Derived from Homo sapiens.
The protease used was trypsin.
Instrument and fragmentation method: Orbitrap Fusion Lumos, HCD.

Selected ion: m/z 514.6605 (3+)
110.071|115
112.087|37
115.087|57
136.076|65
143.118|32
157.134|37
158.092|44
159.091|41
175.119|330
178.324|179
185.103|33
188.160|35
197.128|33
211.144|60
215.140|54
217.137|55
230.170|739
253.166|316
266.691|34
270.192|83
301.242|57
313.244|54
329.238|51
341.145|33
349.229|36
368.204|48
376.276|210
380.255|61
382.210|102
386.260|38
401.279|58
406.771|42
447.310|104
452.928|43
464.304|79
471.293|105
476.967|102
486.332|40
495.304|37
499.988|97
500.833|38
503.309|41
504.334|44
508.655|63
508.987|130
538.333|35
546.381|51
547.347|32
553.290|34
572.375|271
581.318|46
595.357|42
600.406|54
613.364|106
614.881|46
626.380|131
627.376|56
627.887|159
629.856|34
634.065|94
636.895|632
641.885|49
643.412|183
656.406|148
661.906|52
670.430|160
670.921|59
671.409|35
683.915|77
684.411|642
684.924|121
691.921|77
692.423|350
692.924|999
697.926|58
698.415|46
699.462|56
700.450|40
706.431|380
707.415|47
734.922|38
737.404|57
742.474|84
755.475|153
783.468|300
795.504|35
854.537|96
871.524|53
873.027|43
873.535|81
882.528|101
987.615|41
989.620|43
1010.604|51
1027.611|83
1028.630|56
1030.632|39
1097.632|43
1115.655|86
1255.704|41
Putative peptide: IRELTAVVQK(tmt)R
How sure: secure, 99%
Competing matches: none in contention
Formula: C65[13C]4H125N20[15N]O18
Monoisotopic mass: 1540.9616 Da
Intensity explained: 48%
Source protein: Small ribosomal subunit protein uS3 (RPS3, P23396)
Protein's organism: Homo sapiens
Observed mass: 1540.960 Da
Stretches of unproven order: L4-T5
Matched peaks: 230.17 cleaved tag, 684.41 b6+, 636.90 y9++, 706.43 y10-NH3++, 175.12 y1+, 253.17 b2-NH3+, 783.47 b7+, 572.38 y8++, 643.41 y3-NH3+, 627.89 y9-H2O++, 755.48 a7+, 656.41 a6+, 508.99 precursor-NH3+++, 613.36 b5+, 382.21 b3-NH3+, 476.97 y10+++, 882.53 b8+, 742.47 y4-NH3+, 270.19 b2+, 508.66 precursor-H2O+++, 380.26 y4++, 1010.60 b9+, 158.09 y1-NH3+, 595.36 b5-H2O+, 112.09 immonium R-NH3, 266.69 y2++